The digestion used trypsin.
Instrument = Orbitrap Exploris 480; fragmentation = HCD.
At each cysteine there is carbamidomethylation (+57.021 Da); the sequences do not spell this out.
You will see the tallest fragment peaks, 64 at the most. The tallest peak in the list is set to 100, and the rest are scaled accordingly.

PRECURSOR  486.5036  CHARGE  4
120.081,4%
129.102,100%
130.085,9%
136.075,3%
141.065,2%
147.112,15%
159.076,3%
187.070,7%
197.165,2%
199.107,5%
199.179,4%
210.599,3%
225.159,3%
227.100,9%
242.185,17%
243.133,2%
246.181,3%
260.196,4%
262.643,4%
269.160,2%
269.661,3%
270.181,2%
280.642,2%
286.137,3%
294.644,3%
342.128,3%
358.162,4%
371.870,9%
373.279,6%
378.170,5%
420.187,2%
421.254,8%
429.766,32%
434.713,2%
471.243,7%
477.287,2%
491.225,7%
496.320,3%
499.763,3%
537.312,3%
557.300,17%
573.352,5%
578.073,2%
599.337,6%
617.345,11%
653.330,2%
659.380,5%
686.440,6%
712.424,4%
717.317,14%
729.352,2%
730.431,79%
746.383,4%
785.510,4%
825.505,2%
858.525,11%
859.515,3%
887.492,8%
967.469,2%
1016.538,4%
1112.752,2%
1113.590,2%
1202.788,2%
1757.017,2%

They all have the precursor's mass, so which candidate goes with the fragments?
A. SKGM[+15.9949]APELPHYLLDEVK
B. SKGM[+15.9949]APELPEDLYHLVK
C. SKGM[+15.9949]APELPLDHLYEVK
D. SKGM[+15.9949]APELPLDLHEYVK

Candidate B, SKGM[+15.9949]APELPEDLYHLVK.

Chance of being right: 99%
Annotated peaks:
y1-H2O 129.102
y1-NH3 130.085
immonium Y 136.075
y1 147.112
b2-NH3 199.107
b4 2+ 210.599
y2 246.181
b6 2+ 294.644
int. PED 342.128
int. EDL 358.162
y9 3+ 371.870
b4 420.187
b5 491.225
y4 496.320
y8-H2O 2+ 499.763
y9 2+ 557.300
y5 659.380
b7 717.317
y7 887.492
y8 1016.538
y9 1113.590